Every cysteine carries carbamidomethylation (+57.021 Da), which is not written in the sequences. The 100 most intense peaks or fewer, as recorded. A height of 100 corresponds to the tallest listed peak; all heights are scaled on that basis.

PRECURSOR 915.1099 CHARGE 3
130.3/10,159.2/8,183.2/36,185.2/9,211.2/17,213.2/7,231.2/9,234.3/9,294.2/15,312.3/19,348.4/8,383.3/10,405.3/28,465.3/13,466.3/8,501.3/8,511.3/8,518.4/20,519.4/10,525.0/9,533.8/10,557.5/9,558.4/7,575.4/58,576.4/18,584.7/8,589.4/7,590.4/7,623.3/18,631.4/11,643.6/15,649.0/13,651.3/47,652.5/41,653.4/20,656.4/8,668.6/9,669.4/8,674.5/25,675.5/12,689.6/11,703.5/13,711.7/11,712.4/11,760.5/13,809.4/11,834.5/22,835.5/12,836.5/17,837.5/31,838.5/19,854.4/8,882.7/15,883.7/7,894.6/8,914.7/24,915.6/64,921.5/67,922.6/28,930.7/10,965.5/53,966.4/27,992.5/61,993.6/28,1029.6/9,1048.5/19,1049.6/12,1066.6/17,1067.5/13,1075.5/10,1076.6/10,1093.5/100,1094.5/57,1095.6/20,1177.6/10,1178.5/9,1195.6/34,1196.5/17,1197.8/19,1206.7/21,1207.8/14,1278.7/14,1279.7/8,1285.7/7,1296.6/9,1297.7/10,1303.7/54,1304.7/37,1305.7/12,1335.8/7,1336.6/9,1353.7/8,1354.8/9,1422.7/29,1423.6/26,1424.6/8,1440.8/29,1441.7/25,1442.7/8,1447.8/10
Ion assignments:
y11: 1093.5
y9: 921.5
y10: 992.5
y6: 575.4
y11 isotope: 1094.5
y13: 1303.7
b7: 965.5
b5: 651.3
y13 isotope: 1304.7
b9: 1195.6
b6: 837.5
b12: 1440.8
b12-H2O: 1422.7
y9 isotope: 922.6
y4: 405.3
y10 isotope: 993.6
b7 isotope: 966.4
b12-H2O isotope: 1423.6
b12 isotope: 1441.7
y7: 674.5
y8: 834.5
y12: 1206.7
y5: 518.4
b6 isotope: 838.5
b8-H2O: 1048.5
y6 isotope: 576.4
b9 isotope: 1196.5
b8: 1066.6
y12 isotope: 1207.8
b4: 465.3
b8 isotope: 1067.5
b10++: 649.0
b13-H2O++: 760.5
y8 isotope: 835.5
y7 isotope: 675.5
b8++: 533.8
b9-H2O: 1177.6
y15: 1447.8
y11-H2O: 1075.5
b11-NH3: 1336.6
b10: 1296.6
a2: 185.2
y2: 234.3
y7-H2O: 656.4
imm(W): 159.2
y5-NH3: 501.3
b11: 1353.7
y13-H2O: 1285.7
b2: 213.2
Plausible peptides: {"VLDHWWQTETGSPITASCVGLGNSK": "99%"}
Elemental formula: C120H183N33O39S; Theoretical neutral mass: 2742.3072 Da; Bonds covered: 20 of 24; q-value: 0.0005; Precursor neutral mass: 2742.308 Da; Termini: one end was not made by the enzyme

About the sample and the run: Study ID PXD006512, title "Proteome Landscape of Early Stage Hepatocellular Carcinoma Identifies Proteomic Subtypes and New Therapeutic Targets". The biological material was derived from Homo sapiens. Protein digestion was performed with trypsin. Data were collected with HCD fragmentation on Orbitrap Fusion. Fragment m/z values are accurate only to about 0.5.